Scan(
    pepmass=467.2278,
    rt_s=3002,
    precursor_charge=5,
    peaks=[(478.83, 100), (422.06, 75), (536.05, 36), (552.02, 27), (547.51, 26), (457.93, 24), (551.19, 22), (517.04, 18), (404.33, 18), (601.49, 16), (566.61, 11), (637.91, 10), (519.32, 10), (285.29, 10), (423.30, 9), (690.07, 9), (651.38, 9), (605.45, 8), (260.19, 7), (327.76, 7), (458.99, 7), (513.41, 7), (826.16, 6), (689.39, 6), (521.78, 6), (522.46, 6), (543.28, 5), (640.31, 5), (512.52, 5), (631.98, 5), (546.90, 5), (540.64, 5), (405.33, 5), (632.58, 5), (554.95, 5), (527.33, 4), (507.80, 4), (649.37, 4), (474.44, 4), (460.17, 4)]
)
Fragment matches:
422.06  b3 or y10^3
536.05  b8^2
551.19  y13^3
517.04  y8^2
404.33  b3-H2O
601.49  b9^2
566.61  y9^2
637.91  y15^3
519.32  b4
285.29  b2
605.45  y14^3
826.16  y13^2
689.39  y11^2
405.33  b3-H2O M+1
Top candidate: FHHPYSWDMVKEKEEELK, near certain
Elemental formula: C107H154N26O31S; Theoretical neutral mass: 2331.0994 Da; Share of listed intensity explained: 45%; Residues the ladder does not order: F1-H2, S6-W7, K11-K18

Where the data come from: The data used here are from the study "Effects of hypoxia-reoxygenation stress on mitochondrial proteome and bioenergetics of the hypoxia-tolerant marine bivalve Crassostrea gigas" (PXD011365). Material from Magallana gigas was analysed. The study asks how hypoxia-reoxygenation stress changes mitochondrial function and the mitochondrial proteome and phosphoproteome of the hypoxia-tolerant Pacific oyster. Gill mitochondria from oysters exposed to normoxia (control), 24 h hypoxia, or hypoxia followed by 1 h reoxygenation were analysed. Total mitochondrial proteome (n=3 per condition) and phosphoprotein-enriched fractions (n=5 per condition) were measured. Conditions of this sample: material: gill mitochondria. Proteolysis was carried out with trypsin. The experiment used CID for fragmentation. Low-resolution MS/MS; allow 0.5 m/z on fragment masses.